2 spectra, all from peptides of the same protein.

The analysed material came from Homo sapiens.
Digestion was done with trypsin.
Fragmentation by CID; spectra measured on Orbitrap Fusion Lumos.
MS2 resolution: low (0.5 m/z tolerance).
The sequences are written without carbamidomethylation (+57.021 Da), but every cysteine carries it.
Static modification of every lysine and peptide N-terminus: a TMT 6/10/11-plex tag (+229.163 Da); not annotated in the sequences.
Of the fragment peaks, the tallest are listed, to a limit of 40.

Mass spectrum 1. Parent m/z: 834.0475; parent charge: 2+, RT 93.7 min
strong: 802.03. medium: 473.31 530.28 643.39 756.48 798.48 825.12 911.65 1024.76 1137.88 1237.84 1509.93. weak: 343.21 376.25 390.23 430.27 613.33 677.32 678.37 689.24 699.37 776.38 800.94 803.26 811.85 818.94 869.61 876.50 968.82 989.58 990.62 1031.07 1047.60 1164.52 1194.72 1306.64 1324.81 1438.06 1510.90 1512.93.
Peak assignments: b1 = 343.21; y1 = 376.25; b2 = 430.27; y2 = 473.31; y3 = 530.28; y4 = 643.39; b5 = 699.37; y5 = 756.48; b6 = 798.48; parent-H2O++ = 825.12; y6 = 869.61; b7 = 911.65; b8 = 1024.76; b9 = 1137.88; b10 = 1194.72; y10 = 1237.84; y11 = 1324.81
Sequences that fit: {"LSPTAVLILGPK": "99%"}

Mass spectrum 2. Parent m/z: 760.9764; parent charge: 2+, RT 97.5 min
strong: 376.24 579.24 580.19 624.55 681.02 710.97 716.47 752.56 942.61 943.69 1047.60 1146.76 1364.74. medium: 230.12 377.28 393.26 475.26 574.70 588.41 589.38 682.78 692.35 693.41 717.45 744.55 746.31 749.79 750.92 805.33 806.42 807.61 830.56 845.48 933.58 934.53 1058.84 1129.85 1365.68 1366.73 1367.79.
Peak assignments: y1 = 376.24; y1 M+1 = 377.28; b1 = 393.26; y2 = 475.26; b3 = 579.24; y3 = 588.41; b4 = 692.35; y4 = 716.47; y4 M+1 = 717.45; b5 = 805.33; b6 = 933.58; y6 = 942.61
Sequences that fit: {"YADLLQLVK": "99%"}

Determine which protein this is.
BPI fold-containing family B member 1 (BPIFB1, Q8TDL5).

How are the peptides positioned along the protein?
LSPTAVLILGPK (23-34), YADLLQLVK (212-220).

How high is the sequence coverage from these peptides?
Coverage = 21/484 residues = 4%.